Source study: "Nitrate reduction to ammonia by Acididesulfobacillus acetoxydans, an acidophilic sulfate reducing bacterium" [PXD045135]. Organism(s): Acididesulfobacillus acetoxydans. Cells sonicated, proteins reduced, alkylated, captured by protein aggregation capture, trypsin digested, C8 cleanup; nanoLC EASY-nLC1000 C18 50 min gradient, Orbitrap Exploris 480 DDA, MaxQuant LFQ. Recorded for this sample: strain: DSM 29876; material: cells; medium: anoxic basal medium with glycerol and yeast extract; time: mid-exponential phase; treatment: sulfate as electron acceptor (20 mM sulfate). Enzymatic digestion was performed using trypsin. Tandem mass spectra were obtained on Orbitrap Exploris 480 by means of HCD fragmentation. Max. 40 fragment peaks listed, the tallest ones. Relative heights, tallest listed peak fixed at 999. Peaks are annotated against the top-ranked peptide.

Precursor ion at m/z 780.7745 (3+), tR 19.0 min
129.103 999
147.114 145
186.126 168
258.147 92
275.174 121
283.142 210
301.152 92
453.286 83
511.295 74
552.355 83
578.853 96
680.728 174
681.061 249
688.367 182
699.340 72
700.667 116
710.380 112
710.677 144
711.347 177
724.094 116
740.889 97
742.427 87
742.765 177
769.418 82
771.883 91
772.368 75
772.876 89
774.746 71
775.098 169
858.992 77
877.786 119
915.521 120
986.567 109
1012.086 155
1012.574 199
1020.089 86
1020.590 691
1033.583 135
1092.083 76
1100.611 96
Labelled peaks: 147.114 = y1 +K, 275.174 = y2 +Q, 688.367 = y6, 986.567 = y9 +GLK, 1100.611 = y10 +N, 915.521 = y16^2, 1020.590 = y18^2 +PL, 680.728 = y18^3, 301.152 = b3 +DGK, 511.295 = b5 +PL, 1033.583 = b19^2, 129.103 = y1-H2O, 258.147 = y2-NH3, 1012.086 = y18-NH3^2, 283.142 = b3-H2O, 775.098 = parent-NH3^3, 453.286 = internal KPLN, 552.355 = internal PLNKV, 681.061 = y18^3 13C
Suggested sequence: DGKPLNKVLFQNGLKGEQVQK [90%]
Molecular formula: C104H174N30O31
Calculated mass: 2339.2961 Da
Bond coverage: 7 of 20
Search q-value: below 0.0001
From protein: 23S rRNA (Guanosine-2'-O-)-methyltransferase RlmB (DEACI_0724, A0A8S0Y1X7)
Measured neutral mass: 2339.302 Da
Residues whose order the peaks leave open: D1-K3, P4-L5, N6-Q11, G13-K15, G16-V19